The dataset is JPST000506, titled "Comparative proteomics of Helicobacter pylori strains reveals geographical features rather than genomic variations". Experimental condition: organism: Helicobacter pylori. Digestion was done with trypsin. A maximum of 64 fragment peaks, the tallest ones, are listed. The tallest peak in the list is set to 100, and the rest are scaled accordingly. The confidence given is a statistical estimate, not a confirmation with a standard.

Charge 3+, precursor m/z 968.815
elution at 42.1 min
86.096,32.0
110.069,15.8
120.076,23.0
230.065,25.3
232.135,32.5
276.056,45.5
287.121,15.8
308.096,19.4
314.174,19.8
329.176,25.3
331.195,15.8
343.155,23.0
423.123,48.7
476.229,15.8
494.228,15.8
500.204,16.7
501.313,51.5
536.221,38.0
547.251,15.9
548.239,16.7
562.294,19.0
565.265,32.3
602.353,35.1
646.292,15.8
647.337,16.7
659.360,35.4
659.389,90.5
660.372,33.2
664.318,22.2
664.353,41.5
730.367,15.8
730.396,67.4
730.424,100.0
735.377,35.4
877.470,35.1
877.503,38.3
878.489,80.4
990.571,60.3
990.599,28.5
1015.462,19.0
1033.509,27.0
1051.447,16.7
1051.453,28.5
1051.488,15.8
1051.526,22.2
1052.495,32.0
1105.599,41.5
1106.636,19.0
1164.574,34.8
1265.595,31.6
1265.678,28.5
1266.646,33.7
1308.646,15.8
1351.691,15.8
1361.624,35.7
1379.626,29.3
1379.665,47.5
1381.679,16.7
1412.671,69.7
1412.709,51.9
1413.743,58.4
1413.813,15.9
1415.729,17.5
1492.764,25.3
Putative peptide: ENIHAVASNDLSGAIFC(cam)DLFAGTGIVGR 99%
Formula: C126H198N36O41S
Bonds covered: 16 of 27
Protein match: site-specific DNA-methyltransferase (adenine-specific) (F7218_04120, A0A7K1P049)
Residues whose order the peaks leave open: E1-H4, S8-D10, S12-G13, F16-C17, G24-R28
Peak labels: 501.313 is y5, 602.353 is y6, 659.389 is y7, 730.424 is y8, 877.503 is y9, 990.571 is y10, 1105.599 is y11, 1412.709 is y13, 494.228 is b4, 565.265 is b5, 664.353 is b6, 735.377 is b7, 1051.488 is b10, 1164.574 is b11, 1308.646 is b13, 1379.665 is b14, 1492.764 is b15, 1033.509 is y20-NH3^2, 476.229 is b4-H2O, 548.239 is b5-NH3, 646.292 is b13-NH3^2, 1361.624 is b14-H2O, 329.176 is a3, 536.221 is IFC(cam)D internal, 86.096 is immonium L/I, 110.069 is immonium H